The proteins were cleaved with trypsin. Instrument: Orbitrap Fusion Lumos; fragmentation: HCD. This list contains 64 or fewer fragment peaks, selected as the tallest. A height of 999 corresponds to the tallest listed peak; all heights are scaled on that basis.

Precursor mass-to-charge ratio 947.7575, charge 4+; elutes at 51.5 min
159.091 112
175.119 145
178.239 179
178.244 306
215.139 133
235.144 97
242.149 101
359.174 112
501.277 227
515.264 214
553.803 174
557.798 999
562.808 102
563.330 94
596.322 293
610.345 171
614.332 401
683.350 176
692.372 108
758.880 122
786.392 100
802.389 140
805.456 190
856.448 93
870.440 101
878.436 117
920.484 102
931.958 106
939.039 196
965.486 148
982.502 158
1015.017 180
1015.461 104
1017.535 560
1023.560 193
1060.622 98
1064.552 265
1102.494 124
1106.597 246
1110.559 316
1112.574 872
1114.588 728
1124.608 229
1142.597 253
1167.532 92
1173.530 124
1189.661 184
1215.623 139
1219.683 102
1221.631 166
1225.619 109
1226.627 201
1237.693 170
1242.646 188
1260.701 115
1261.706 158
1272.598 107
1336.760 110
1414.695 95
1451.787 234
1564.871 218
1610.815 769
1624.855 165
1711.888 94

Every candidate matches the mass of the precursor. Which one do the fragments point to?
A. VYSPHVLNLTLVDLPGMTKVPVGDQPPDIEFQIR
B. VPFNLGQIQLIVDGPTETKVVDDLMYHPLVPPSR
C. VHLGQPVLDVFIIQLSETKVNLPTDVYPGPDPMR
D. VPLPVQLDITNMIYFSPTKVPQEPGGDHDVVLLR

A
b and y ions matched: 21 for A, 1 for B, 3 for C and 2 for D.

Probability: 99%
Interpreted peaks: y1 = 175.119 | y4 = 563.330 | y5 = 692.372 | y6 = 805.456 | y7 = 920.484 | y8 = 1017.535 | y9 = 1114.588 | y9++ = 557.798 | y10 = 1242.646 | y12 = 1414.695 | y14 = 1610.815 | y20++ = 1112.574 | y22++ = 1226.627 | b6 = 683.350 | b9 = 1023.560 | b10 = 1124.608 | b10++ = 562.808 | b11 = 1237.693 | b12 = 1336.760 | b13 = 1451.787 | b14 = 1564.871 | y10-NH3 = 1225.619 | b10-H2O = 1106.597 | b10-H2O++ = 553.803 | b11-H2O = 1219.683 | b11-H2O++ = 610.345 | a2 = 235.144 | int LT = 215.139 | int QI = 242.149 | int PGMTK = 515.264 | int PGMTKV = 614.332